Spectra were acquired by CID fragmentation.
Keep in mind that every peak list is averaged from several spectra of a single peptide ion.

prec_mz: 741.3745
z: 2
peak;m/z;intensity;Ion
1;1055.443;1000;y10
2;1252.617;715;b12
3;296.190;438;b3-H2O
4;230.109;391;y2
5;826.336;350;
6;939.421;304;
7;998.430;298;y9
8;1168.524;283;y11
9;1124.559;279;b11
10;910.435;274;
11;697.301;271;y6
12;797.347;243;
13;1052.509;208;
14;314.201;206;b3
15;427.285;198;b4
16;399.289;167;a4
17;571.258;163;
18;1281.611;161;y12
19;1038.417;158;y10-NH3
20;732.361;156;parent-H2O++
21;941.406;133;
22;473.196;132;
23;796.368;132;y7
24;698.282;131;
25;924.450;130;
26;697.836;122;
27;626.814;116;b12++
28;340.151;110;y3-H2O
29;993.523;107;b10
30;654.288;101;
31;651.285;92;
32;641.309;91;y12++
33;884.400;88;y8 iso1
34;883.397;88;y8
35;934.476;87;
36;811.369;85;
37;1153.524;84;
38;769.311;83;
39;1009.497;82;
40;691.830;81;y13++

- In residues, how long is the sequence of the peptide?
  The peptide is 14 residues long.

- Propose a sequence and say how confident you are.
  {"VTLLGDSVHAMQPN": "confident"}

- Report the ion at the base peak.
  m/z 1055.443 is identified as y10, representing the last 10 residues (GDSVHAMQPN), charge 1+.

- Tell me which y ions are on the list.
  y2, y6, y7, y8, y9, y10, y11, y12 and y13.